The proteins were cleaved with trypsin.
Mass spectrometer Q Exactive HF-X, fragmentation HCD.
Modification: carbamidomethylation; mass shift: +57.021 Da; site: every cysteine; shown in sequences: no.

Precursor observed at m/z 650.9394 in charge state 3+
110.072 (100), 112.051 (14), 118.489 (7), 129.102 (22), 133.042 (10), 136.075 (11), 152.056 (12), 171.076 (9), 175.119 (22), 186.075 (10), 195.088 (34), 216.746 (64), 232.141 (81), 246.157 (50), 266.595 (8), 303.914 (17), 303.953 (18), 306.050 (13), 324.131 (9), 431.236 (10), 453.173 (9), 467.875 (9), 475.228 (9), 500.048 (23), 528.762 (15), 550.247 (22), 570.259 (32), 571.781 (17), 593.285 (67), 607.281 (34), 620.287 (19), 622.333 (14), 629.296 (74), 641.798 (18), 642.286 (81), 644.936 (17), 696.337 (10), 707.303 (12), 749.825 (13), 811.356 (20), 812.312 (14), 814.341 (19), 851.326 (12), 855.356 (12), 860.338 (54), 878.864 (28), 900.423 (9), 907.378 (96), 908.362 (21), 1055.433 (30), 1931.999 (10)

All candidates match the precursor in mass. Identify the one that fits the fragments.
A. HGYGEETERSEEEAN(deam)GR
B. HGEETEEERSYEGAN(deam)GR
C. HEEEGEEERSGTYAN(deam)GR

Choice B (HGEETEEERSYEGAN(deam)GR).

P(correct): 0.99
Peak identities: 110.072: immonium H | 136.075: immonium Y | 175.119: y1+ | 195.088: b2+ | 232.141: y2+ | 324.131: b3+ | 453.173: b4+ | 475.228: y5+ | 570.259: y10++ | 644.936: p-H2O+++ | 749.825: y13++ | 812.312: b7+ | 814.341: y14++ | 851.326: b15-H2O++ | 860.338: b15++ | 878.864: y15++ | 907.378: y16++